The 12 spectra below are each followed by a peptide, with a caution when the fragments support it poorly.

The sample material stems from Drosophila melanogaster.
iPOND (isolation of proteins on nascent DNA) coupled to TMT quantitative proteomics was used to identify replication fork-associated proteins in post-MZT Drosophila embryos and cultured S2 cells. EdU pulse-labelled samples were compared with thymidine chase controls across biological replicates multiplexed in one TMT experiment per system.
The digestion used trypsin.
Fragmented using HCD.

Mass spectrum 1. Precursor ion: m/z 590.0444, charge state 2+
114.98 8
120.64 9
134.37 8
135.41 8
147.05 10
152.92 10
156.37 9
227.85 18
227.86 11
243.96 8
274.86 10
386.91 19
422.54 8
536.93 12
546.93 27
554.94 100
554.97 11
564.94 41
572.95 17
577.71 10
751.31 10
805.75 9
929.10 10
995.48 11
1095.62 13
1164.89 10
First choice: no reliable match

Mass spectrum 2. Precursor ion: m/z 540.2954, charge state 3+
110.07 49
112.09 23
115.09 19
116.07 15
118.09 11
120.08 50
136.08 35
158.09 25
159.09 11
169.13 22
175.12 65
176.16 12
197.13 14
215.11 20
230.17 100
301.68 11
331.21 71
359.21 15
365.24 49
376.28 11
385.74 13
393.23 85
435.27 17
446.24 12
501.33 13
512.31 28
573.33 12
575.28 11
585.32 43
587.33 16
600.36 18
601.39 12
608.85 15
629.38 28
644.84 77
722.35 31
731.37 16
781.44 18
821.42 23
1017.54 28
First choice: (tmt)-LRVMMSPEDRR
Chance of being right: 35%
Other candidates: another sequence or form - 65%
Identified fragments: 112.09 -> R-NH3 immonium, 158.09 -> y1-NH3, 175.12 -> y1, 215.11 -> y3-NH3++, 230.17 -> intact tag, 365.24 -> b4++, 446.24 -> y3, 575.28 -> y4, 587.33 -> b8++, 644.84 -> b9++

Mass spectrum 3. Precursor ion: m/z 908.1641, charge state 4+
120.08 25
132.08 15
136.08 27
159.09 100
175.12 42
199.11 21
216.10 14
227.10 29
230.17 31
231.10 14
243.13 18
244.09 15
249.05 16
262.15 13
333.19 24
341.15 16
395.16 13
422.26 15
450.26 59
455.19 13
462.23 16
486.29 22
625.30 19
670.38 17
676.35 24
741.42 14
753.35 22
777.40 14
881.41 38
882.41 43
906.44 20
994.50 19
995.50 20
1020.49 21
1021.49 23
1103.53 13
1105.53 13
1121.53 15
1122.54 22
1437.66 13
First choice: unknown

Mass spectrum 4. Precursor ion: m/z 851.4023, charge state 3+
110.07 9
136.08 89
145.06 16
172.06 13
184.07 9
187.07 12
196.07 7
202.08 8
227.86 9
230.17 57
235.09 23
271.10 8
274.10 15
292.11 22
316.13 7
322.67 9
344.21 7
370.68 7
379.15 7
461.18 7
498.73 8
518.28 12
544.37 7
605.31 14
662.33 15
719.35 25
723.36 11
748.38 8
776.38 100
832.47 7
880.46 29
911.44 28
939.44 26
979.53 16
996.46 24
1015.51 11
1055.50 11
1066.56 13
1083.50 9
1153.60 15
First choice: no peptide assigned

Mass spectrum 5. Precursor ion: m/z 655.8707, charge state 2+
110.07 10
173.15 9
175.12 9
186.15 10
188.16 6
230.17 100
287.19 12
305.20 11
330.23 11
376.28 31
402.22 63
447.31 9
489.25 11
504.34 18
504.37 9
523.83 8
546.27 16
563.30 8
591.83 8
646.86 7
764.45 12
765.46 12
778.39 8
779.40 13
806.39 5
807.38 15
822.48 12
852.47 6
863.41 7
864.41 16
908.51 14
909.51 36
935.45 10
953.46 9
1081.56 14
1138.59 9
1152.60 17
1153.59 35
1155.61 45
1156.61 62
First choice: no confident match

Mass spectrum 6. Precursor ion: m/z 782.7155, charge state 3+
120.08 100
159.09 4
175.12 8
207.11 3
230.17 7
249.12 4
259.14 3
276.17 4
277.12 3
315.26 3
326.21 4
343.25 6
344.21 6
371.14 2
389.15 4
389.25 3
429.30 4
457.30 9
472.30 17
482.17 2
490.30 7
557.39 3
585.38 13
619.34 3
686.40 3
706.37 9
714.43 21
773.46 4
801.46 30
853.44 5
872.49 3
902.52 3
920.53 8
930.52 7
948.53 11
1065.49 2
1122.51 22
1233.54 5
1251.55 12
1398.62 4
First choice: not identified

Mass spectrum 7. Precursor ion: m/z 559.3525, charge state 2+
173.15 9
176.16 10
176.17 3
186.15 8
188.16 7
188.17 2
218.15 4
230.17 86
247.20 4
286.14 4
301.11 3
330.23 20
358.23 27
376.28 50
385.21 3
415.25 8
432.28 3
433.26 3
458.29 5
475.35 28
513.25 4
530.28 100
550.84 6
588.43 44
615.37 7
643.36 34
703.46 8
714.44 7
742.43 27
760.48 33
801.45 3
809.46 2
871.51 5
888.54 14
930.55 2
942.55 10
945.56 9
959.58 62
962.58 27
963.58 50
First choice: (ac)-MSRIIVK(tmt)
Chance of being right: 30%
Other candidates: another sequence or form - 70%
Identified fragments: 230.17 -> intact tag, 376.28 -> y1, 475.35 -> y2, 513.25 -> b4-NH3, 530.28 -> b4, 550.84 -> precursor-NH3++, 588.43 -> y3, 615.37 -> a5, 643.36 -> b5, 714.44 -> a6, 742.43 -> b6

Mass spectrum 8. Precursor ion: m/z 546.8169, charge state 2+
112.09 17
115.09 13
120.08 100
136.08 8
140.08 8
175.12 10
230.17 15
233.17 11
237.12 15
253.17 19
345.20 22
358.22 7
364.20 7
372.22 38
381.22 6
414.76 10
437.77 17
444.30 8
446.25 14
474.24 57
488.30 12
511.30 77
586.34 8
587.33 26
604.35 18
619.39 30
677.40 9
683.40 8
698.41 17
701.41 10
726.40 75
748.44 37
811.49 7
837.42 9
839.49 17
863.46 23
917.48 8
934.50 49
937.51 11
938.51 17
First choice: (tmt)-DELRLFA
Chance of being right: 70%
Other candidates: another sequence or form - 30%
Identified fragments: 112.09 -> R-NH3 immonium, 120.08 -> F immonium, 230.17 -> intact tag, 237.12 -> y2, 345.20 -> b1, 372.22 -> b4++, 446.25 -> a2, 474.24 -> b2, 488.30 -> y4-H2O, 587.33 -> b3, 619.39 -> y5, 726.40 -> b4-NH3, 748.44 -> y6, 839.49 -> b5-NH3

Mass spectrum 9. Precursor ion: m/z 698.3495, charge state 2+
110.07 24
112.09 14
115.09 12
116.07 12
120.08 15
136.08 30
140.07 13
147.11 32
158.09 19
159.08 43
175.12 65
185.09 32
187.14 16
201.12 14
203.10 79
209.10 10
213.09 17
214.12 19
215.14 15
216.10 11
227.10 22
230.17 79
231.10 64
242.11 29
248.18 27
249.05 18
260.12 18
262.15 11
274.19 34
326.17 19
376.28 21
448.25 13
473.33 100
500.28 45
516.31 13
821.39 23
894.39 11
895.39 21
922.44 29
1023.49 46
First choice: none found

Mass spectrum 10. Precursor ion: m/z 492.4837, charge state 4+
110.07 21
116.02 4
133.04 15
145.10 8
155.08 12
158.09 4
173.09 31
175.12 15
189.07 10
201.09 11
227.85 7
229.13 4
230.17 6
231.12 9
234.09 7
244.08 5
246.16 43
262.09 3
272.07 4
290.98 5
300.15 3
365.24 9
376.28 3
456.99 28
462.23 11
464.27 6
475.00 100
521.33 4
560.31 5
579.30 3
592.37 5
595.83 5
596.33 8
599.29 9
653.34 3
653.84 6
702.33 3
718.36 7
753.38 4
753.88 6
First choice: no confident match

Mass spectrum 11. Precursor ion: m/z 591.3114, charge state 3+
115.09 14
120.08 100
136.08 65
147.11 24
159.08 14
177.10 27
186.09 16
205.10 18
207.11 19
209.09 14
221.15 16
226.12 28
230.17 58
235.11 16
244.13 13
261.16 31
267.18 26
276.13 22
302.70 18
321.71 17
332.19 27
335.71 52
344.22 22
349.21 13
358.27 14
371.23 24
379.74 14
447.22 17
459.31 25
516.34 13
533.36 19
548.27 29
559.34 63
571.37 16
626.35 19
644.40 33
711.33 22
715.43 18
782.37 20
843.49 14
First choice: no reliable match

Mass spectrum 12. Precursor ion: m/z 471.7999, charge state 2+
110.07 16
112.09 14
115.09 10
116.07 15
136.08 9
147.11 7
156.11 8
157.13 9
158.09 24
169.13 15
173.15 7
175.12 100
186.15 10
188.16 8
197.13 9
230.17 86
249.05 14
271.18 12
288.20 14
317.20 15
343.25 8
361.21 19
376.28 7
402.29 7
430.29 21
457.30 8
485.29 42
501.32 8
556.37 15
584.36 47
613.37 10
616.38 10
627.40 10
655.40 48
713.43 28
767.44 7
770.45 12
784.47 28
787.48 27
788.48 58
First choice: (tmt)-PGTVALR
Chance of being right: 70%
Other candidates: another sequence or form - 30%
Identified fragments: 112.09 -> R-NH3 immonium, 158.09 -> y1-NH3, 175.12 -> y1, 230.17 -> intact tag, 271.18 -> y2-NH3, 288.20 -> y2, 457.30 -> a3, 485.29 -> b3, 556.37 -> a4, 584.36 -> b4, 616.38 -> y6, 627.40 -> a5, 655.40 -> b5